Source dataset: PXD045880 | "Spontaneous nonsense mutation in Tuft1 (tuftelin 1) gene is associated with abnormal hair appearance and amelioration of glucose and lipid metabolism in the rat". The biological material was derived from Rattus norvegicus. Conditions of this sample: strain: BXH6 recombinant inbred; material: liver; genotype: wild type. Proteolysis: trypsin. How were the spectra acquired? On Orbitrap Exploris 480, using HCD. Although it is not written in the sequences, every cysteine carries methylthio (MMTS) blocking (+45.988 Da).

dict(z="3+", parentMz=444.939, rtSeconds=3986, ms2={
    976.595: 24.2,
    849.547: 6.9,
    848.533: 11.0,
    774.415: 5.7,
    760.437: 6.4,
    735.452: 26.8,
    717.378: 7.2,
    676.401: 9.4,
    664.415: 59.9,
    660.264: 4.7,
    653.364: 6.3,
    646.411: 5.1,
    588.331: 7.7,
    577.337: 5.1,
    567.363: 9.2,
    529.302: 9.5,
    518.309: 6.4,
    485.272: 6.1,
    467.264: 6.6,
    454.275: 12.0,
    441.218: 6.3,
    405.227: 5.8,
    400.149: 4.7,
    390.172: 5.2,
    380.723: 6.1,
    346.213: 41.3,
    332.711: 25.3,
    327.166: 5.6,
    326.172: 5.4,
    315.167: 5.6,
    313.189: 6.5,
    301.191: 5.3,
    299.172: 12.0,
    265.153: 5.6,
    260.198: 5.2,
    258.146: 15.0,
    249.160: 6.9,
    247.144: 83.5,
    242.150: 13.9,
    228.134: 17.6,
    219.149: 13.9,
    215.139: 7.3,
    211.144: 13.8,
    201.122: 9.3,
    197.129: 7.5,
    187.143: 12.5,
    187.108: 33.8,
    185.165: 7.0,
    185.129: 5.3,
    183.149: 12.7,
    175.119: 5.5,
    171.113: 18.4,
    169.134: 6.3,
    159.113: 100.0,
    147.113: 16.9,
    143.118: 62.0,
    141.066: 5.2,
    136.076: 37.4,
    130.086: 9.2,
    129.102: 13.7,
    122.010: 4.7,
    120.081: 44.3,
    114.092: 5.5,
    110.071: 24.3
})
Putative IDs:
#1 SVAVGALAPLGHLK [99%]
Modifications: none
Chemical formula: C61H105N17O16
Calculated mass: 1331.7925 Da
Intensity explained: 46%
Protein match: Immunoglobulin superfamily containing leucine-rich repeat (Islr, A0ABK0L7S8)
Organism: Rattus norvegicus
Order not fixed by the main ion series: S1-V2, G5-A6, G11-H12
Ion assignments:
immonium H 110.071
y1-H2O 129.102
y1-NH3 130.086
y1 147.113
a2 159.113
b2 187.108
int. AVG 228.134
int. GAL 242.150
b3 258.146
y2 260.198
int. AVGA 299.172
int. GALA 313.189
y6++ 332.711
int. PLGH 405.227
y4 454.275
b6-H2O 467.264
b6 485.272
int. PLGHL 518.309
y5 567.363
y6 664.415
y7 735.452
y8 848.533
y10 976.595